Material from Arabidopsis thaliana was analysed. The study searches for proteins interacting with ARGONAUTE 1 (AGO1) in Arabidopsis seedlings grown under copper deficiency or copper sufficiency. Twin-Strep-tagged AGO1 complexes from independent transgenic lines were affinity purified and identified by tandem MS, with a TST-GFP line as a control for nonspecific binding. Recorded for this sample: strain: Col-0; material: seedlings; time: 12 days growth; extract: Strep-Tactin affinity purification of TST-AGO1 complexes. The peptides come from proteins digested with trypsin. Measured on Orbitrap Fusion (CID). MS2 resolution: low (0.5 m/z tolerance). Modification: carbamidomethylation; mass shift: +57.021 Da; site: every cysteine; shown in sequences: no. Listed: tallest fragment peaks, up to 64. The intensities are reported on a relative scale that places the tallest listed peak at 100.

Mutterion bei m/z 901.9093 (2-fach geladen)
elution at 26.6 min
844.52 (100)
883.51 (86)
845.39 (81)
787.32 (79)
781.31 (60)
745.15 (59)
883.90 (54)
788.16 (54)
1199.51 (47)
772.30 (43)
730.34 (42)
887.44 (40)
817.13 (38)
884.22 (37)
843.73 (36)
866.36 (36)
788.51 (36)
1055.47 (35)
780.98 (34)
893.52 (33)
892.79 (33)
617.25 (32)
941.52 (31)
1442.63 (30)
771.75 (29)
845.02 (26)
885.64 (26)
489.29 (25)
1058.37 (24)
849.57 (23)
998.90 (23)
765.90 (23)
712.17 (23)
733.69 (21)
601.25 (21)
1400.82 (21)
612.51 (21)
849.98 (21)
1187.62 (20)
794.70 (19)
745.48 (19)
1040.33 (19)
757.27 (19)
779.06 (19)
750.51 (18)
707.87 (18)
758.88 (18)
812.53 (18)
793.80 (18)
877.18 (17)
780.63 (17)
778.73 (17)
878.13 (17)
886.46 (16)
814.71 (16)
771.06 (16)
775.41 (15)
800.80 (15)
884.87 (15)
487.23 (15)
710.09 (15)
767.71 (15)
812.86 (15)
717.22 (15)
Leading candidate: LECGGSGSGGPVQQQGER
P(correct): 0.99
Other candidates: -
Modified residues: only the fixed ones; Elemental formula: C70H115N25O29S; Precursor mass error: +1.5 ppm; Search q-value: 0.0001; Observed mass: 1801.804 Da
Assignments: 489.29 [y4] | 617.25 [y5] | 730.34 [b8-H2O] | 781.31 [y16++] | 844.52 [y7] | 892.79 [p-H2O++] | 941.52 [y8] | 1040.33 [b12-H2O] | 1055.47 [y10] | 1058.37 [b12] | 1199.51 [y12] | 1442.63 [b15]